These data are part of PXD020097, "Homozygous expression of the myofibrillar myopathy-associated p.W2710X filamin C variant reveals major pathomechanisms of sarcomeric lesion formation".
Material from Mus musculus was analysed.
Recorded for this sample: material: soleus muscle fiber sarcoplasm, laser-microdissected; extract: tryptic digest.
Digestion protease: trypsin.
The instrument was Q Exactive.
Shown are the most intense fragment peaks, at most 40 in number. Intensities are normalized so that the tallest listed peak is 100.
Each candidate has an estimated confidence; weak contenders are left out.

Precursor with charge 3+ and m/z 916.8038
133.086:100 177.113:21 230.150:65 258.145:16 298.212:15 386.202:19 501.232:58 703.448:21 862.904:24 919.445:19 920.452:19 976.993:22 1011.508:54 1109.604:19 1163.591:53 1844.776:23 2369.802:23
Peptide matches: {"[Carbamidomethyl]-SLQDIIAILGM[Oxidation]DELSEEDKLTVSR": 0.35}
Peaks accounted for:
133.086 100 unassigned
177.113 21 unassigned
230.150 65 a(2)
258.145 16 b(2)
298.212 15 int. IIA
386.202 19 b(3)
501.232 58 b(4)
703.448 21 y(6)
862.904 24 y(15)²⁺
919.445 19 y(16)²⁺
920.452 19 unassigned
976.993 22 unassigned
1011.508 54 y(18)²⁺
1109.604 19 unassigned
1163.591 53 y(10)
1844.776 23 unassigned
2369.802 23 unassigned